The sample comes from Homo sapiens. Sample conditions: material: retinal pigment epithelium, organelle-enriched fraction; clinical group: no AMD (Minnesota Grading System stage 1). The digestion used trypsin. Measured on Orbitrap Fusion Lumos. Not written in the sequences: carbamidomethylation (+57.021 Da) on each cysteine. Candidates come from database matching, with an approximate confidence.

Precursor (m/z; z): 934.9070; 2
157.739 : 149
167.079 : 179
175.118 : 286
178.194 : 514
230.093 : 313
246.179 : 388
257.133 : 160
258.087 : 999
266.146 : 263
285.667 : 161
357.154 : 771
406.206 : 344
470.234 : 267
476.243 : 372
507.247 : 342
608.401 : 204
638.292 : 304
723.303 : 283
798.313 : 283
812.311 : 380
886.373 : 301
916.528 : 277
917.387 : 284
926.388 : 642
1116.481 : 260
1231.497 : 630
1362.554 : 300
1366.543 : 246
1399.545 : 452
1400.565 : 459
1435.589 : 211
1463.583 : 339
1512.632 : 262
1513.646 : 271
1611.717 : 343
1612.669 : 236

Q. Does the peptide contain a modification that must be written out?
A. No, nothing to report.

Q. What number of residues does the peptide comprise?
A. Residues: 15.

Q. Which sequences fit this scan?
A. PCVLTNCRDDMTCVK
Posterior probability: 0.99
Competing matches: none

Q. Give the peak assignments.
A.
b2 258.087
b3 357.154
precursor-17^2 926.388
b10 1231.497
y11 1399.545
y2 246.179
b13^2 812.311
y3 406.206
y13 1611.717
y4 507.247
b12 1463.583
a2 230.093
y5 638.292
y14^2 886.373
b11 1362.554
b12-18^2 723.303
y12 13C 1513.646
b4 470.234
y12 1512.632
b9 1116.481
a12 1435.589